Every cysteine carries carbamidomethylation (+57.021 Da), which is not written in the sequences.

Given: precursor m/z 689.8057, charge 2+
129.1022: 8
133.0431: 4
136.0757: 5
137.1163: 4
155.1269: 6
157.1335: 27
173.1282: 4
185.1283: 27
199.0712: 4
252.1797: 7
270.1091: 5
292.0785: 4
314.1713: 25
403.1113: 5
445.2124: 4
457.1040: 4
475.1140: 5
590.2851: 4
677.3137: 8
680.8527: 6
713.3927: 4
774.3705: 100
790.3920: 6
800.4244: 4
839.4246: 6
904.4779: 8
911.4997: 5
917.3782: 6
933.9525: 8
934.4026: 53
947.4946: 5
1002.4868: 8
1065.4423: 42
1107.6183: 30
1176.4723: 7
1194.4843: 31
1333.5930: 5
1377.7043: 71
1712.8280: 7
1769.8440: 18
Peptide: ALEMCPSCFQK(+8) (99%)
Elemental formula: C51[13C]6H91N13[15N]2O18S3
Calculated monoisotopic mass: 1377.5971 Da
Precursor error: -0.2 ppm
Explained intensity: 60%
Bond coverage: 7 of 10
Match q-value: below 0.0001
Protein match: Tetratricopeptide repeat protein 1 (TTC1, Q99614)
Assignments:
129.1022: 8 <?>
133.0431: 4 <Imm-C(cam)>
136.0757: 5 <?>
137.1163: 4 <y1-H2O>
155.1269: 6 <y1>
157.1335: 27 <a2>
173.1282: 4 <?>
185.1283: 27 <b2>
199.0712: 4 <?>
252.1797: 7 <?>
270.1091: 5 <?>
292.0785: 4 <MC internal>
314.1713: 25 <b3>
403.1113: 5 <?>
445.2124: 4 <b4>
457.1040: 4 <?>
475.1140: 5 <?>
590.2851: 4 <y4>
677.3137: 8 <y5>
680.8527: 6 <?>
713.3927: 4 <?>
774.3705: 100 <y6>
790.3920: 6 <?>
800.4244: 4 <?>
839.4246: 6 <?>
904.4779: 8 <?>
911.4997: 5 <?>
917.3782: 6 <y7-NH3>
933.9525: 8 <?>
934.4026: 53 <y7>
947.4946: 5 <?>
1002.4868: 8 <?>
1065.4423: 42 <y8>
1107.6183: 30 <?>
1176.4723: 7 <y9-H2O>
1194.4843: 31 <y9>
1333.5930: 5 <?>
1377.7043: 71 <?>
1712.8280: 7 <?>
1769.8440: 18 <?>

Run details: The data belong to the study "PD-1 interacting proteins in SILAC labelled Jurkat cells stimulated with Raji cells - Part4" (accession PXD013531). The sample was taken from Homo sapiens. Experimental condition: strain: Jurkat T cells with heavy-labelled Raji B cells; material: PD-1-OST affinity-purified complexes from cell lysate; extract: Strep-Tactin affinity purification. Digested with trypsin. Spectra from Orbitrap Fusion Lumos. Peaks come from MaxQuant's processed lists, in which most multiply charged fragments are given as 1+.